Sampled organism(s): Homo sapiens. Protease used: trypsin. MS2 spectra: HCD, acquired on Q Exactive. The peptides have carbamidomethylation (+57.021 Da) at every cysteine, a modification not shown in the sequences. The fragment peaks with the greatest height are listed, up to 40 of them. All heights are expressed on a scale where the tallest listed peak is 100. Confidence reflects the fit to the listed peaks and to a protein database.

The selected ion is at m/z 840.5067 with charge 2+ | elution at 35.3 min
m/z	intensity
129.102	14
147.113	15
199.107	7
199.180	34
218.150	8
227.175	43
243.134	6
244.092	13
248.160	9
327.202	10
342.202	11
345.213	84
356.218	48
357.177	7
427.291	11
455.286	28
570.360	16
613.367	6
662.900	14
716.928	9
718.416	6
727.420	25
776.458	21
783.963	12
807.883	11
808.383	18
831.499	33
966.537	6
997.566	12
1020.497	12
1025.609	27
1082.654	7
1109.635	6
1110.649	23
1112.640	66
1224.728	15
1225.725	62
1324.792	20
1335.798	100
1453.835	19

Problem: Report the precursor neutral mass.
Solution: Taking the proton mass 1.00728 off the m/z and then multiplying by 2 gives 1678.999 Da.

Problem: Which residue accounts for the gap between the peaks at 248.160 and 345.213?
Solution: Spacing 97.053 -> proline (P), residue mass 97.053.

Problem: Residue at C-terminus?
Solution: Lysine (K)

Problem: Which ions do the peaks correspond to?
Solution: 129.102 [y1-H2O]; 147.113 [y1]; 199.107 [internal-PT]; 199.180 [a2]; 227.175 [b2]; 243.134 [internal-LE]; 248.160 [y2]; 327.202 [y3-H2O]; 342.202 [internal-LEV]; 345.213 [y3]; 356.218 [b3]; 427.291 [a4]; 455.286 [b4]; 570.360 [y5]; 613.367 [y11(2+)]; 662.900 [y12(2+)]; 716.928 [b13(2+)]; 718.416 [y13-H2O(2+)]; 727.420 [y13(2+)]; 783.963 [y14(2+)]; 831.499 [precursor-H2O(2+)]; 997.566 [b9]; 1025.609 [y9]; 1082.654 [a10]; 1110.649 [b10]; 1112.640 [y10]; 1225.725 [y11]; 1324.792 [y12]; 1335.798 [b12]; 1453.835 [y13]

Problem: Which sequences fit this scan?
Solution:
1. LLEVLSGERLPKPTK (firm)

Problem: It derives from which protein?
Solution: Spectrin beta chain, non-erythrocytic 1 (SPTBN1, Q01082), residues 91 to 105.